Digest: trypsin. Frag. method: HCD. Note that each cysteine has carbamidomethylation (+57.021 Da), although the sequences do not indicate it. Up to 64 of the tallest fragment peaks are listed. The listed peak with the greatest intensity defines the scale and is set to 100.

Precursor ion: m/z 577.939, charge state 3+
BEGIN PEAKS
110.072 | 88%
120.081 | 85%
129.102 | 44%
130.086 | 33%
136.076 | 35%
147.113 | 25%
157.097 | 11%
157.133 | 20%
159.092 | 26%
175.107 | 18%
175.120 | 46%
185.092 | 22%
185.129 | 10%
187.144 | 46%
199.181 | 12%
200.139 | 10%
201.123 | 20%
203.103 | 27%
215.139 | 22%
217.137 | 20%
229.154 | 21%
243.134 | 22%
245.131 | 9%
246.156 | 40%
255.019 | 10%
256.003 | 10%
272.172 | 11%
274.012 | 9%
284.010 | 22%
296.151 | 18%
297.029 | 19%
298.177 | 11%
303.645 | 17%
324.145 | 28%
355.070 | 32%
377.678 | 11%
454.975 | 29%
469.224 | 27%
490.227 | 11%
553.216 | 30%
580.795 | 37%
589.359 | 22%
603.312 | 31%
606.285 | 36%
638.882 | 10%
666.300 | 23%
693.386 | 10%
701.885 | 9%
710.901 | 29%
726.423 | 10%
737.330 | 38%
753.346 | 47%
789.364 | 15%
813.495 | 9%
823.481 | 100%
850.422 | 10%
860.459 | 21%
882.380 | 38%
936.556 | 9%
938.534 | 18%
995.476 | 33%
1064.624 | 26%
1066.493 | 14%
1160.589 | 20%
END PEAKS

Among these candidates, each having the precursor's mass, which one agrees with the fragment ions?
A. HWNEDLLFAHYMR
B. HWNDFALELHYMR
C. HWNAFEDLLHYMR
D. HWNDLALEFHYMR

Answer: D, HWNDLALEFHYMR.

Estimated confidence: 0.99
Interpreted peaks: 110.072 imm. H, 120.081 imm. F, 136.076 imm. Y, 157.133 LA-CO internal, 159.092 imm. W, 175.120 y1, 185.129 LA internal, 215.139 LE-CO internal, 243.134 LE internal, 296.151 a2, 303.645 y4(2+), 324.145 b2, 469.224 y3, 490.227 b8(2+), 553.216 b4, 606.285 y4, 666.300 b5, 737.330 b6, 753.346 y5, 789.364 y12-NH3(2+), 850.422 b7, 882.380 y6, 995.476 y7, 1066.493 y8